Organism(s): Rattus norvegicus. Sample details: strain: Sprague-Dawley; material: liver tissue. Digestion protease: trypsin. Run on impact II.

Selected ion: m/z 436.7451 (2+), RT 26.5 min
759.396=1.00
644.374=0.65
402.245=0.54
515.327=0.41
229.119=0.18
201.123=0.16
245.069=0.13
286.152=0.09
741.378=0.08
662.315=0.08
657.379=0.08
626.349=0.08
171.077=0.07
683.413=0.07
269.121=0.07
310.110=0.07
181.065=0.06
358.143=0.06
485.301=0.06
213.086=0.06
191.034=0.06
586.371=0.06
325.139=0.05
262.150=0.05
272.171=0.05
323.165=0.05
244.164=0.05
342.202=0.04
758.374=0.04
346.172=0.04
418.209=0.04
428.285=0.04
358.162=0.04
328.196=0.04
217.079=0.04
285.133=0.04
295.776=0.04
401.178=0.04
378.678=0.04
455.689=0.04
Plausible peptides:
1) LDELVQR: very likely, 95%
PTMs: none | Precursor mass error: -0.8 ppm | Intensity explained: 66% | Peptide ends: one end was not made by the enzyme
Interpreted peaks: {"a2": 201.123, "b2": 229.119, "y2-NH3": 286.152, "int. ELV": 342.202, "b3": 358.162, "y3": 402.245, "y4": 515.327, "y5": 644.374, "y6-H2O": 741.378, "y6": 759.396}